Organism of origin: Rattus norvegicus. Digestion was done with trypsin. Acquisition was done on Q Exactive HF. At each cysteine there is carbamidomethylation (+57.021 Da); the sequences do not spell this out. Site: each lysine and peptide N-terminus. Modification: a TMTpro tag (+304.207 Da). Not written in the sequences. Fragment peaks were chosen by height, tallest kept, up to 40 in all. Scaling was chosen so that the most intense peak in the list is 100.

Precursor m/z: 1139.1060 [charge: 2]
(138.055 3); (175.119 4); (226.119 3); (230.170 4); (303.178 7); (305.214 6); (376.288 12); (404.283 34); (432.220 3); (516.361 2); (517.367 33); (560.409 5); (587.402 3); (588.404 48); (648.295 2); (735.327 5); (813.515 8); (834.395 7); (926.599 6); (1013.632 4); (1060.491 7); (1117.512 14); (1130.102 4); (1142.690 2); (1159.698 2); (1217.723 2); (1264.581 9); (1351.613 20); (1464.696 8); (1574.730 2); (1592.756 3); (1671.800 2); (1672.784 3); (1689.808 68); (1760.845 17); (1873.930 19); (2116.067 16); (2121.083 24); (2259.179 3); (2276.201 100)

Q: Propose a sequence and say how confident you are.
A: VLAPQISFGPEVSSEEQR (confidence 99%)

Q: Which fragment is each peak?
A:
y1 175.119
y2 303.178
y3 432.220
y5 648.295
y6 735.327
y7 834.395
y9 1060.491
y10 1117.512
y11 1264.581
y12 1351.613
y13 1464.696
y14 1592.756
y15 1689.808
y16 1760.845
y17 1873.930
b1 404.283
b2 517.367
b3 588.404
b5 813.515
b6 926.599
b7 1013.632
b9 1217.723
y15-H2O 1671.800
y15-NH3 1672.784
b8-H2O 1142.690
a1 376.288
a3 560.409
p-H2O 2+ 1130.102
int. PQ 226.119
tag ion 305.214

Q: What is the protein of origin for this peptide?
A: Ribosyldihydronicotinamide dehydrogenase [quinone] (Nqo2, Q6AY80), residues 184 to 201; it is shared, with other genes numbering 1.

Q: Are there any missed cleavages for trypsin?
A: There are none.

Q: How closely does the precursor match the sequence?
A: m/z calculated: 1139.1059. Resulting error: +0.1 ppm.

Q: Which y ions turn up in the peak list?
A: y1, y2, y3, y5, y6, y7, y9, y10, y11, y12, y13, y14, y15, y16 and y17.